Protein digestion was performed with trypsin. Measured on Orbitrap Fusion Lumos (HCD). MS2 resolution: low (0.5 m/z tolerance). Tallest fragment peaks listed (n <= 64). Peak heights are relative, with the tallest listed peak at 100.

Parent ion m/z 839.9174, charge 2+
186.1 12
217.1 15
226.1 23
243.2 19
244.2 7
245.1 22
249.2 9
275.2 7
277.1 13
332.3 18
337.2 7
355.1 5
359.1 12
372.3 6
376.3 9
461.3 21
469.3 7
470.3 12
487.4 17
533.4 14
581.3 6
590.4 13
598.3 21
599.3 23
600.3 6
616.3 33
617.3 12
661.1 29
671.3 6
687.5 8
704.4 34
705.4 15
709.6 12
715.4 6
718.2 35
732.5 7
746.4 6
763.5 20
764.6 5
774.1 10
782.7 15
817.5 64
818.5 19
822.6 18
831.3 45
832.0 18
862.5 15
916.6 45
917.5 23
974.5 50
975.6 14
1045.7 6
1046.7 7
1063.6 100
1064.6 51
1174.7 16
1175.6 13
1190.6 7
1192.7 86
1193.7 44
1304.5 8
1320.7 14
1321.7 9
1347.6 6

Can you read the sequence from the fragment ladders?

The precursor sits at m/z 839.9174 with charge 2+, so the neutral mass is 1677.820 Da.

Start at 19.018 (water plus a proton) and follow the y series from the C-terminus:
y2 275.2: +256.2 = tentatively K/Q + K/Q
y3 332.3: +57.1 = G
y4 461.3: +129.0 = E
y5 590.4: +129.1 = E
y6 704.4: +114.0 = N
y7 817.5: +113.1 = L/I
y8 916.6: +99.1 = V
y9 1063.6: +147.0 = F
y10 1192.7: +129.1 = E
y11 1320.7: +128.0 = K/Q
Delta (MH+ - last y): 358.1 = a gap of unknown composition

b series from the N-terminal end, starting value H+ (1.007):
b2 245.1: +244.1 = a mass that would fit D + E, or F + P, or L/I + M, or M(+15.99) + P
b3 359.1: +114.0 = N
b4 487.4: +128.3 = K/Q
b5 616.3: +128.9 = E
b6 763.5: +147.2 = F
b7 862.5: +99.0 = V
b8 975.6: +113.1 = L/I
b 1347.6: +372.0 = tentatively W + W
Mass difference, last b ion to MH+ minus H2O: 313.2 = a gap of unknown composition

These singly charged ions give only part of the sequence: [244.1 Da]N(K/Q)EFVLNEEG[256.2 Da]. L is written for L/I.

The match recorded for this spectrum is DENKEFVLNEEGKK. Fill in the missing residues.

244.1: DE, 244.070 by calculation
256.2: KK, 256.190 by calculation
The whole peptide comes to 1677.821 Da, against 1677.820 measured.

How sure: 0.99
Matched peaks: 275.2 y(2), 332.3 y(3), 461.3 y(4), 590.4 y(5), 704.4 y(6), 817.5 y(7), 916.6 y(8), 1063.6 y(9), 1192.7 y(10), 1320.7 y(11), 661.1 y(11)^2+, 718.2 y(12)^2+, 782.7 y(13)^2+, 245.1 b(2), 359.1 b(3), 487.4 b(4), 616.3 b(5), 763.5 b(6), 862.5 b(7), 975.6 b(8), 1347.6 b(11), 687.5 y(6)-NH3, 1045.7 y(9)-H2O, 1046.7 y(9)-NH3, 1174.7 y(10)-H2O, 469.3 b(4)-H2O, 470.3 b(4)-NH3, 598.3 b(5)-H2O, 599.3 b(5)-NH3, 746.4 b(6)-NH3, 217.1 a(2), 1190.6 a(10), 831.3 precursor-H2O^2+, 600.3 b(5)-NH3 M+1, 617.3 b(5) M+1, 705.4 y(6) M+1, 764.6 b(6) M+1, 818.5 y(7) M+1, 917.5 y(8) M+1, 1064.6 y(9) M+1, 1193.7 y(10) M+1, 1321.7 y(11) M+1